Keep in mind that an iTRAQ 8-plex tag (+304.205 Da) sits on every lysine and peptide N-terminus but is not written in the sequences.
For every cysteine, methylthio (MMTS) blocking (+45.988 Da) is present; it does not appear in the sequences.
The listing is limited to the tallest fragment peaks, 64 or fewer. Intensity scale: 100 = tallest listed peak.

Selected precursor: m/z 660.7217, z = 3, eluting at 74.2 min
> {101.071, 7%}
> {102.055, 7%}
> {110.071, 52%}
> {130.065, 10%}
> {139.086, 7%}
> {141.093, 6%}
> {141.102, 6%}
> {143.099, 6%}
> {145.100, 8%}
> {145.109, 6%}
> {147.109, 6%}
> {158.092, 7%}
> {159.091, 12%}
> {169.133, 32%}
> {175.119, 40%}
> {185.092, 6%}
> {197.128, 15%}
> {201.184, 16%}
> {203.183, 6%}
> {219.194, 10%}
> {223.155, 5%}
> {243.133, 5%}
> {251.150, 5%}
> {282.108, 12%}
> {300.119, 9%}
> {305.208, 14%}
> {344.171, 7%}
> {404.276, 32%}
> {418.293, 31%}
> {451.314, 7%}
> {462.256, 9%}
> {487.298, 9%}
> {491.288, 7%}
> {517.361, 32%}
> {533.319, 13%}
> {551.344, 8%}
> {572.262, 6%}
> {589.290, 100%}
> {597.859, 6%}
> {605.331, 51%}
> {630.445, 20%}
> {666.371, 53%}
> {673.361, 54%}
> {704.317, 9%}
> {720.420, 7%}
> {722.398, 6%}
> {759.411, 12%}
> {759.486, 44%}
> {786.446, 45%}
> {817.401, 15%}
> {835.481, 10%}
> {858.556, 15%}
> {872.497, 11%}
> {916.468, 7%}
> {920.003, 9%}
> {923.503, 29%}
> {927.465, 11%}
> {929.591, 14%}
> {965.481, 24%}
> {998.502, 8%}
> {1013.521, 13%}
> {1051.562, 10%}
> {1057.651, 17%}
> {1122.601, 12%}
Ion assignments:
- y1 +R, 175.119
- y4 +NVV, 487.298
- y6 +GE, 673.361
- y7 +L, 786.446
- y8 +H, 923.503
- y8 2+, 462.256
- y9 +Q, 1051.562
- y10 +A, 1122.601
- b1 +L, 418.293
- b2 +V, 517.361
- b3 +L, 630.445
- b4 +E, 759.486
- b5 +V, 858.556
- b6 +A, 929.591
- b7 +Q, 1057.651
- b8 2+ +H, 597.859
- y1-NH3, 158.092
- int HL-CO, 223.155
- int LE, 243.133
- int HL, 251.150
- Q immonium, 101.071
- E immonium, 102.055
- H immonium, 110.071
Best candidate: LVLEVAQHLGENVVR 99%
Modified residues: only the fixed ones; Monoisotopic mass: 1979.1471 Da; Bond coverage: 11 of 14; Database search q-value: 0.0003; Precursor neutral mass: 1979.143 Da; Order not shown by the fragments: G10-E11, N12-V14

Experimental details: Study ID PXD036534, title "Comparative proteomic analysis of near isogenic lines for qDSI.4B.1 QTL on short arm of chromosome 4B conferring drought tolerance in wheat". The biological source of the sample is Triticum aestivum. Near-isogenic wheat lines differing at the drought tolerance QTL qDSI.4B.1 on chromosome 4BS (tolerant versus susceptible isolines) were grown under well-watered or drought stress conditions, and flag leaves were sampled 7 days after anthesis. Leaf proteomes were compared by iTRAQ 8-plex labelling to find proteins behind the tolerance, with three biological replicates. Conditions of this sample: strain: near-isogenic line pair qDSI.4B.1-8; material: flag leaf; time: 7 days after anthesis; fraction: 8. Peptides were generated by digestion with trypsin. Spectra were acquired on Q Exactive HF.